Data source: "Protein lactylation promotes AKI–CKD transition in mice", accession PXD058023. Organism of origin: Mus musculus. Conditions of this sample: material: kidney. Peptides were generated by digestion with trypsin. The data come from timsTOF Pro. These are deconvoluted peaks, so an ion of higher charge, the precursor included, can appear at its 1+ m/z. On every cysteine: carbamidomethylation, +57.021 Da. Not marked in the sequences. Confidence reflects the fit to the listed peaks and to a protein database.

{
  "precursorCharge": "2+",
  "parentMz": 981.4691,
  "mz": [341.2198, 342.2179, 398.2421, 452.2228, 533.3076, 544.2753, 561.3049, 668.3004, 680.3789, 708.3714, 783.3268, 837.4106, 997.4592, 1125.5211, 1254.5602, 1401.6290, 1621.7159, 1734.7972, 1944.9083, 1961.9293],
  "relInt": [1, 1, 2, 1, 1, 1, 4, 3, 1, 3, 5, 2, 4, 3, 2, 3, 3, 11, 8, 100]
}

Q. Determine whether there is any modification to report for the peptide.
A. Yes. Modification list: hydroxyisobutyrylation on K9.

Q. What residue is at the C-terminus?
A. Arginine, i.e. R.

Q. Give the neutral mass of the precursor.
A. Neutral mass: 1960.924 Da; formula: (m/z − 1.00728) × 2.

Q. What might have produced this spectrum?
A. NIIGYFEQK[hydroxyisobutyryl]DSENYR [90%]

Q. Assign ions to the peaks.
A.
ion	m/z
b3	341.22
b4	398.24
y3	452.22
a5	533.31
b5-NH3	544.28
b5	561.30
y5	668.30
a6	680.38
b6	708.37
y6	783.33
b7	837.41
y7	997.46
y8	1125.52
y9	1254.56
y10	1401.63
y12	1621.72
y13	1734.80
precursor	1961.93

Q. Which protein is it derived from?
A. Endoplasmic reticulum resident protein 44 (Erp44, Q9D1Q6), residues 162 to 176.

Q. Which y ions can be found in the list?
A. y3, y5, y6, y7, y8, y9, y10, y12 and y13.

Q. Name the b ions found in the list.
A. b3, b4, b5, b6 and b7.

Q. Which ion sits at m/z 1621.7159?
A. m/z 1621.7159 is y12: the last 12 residues (GYFEQKDSENYR), charge 1+.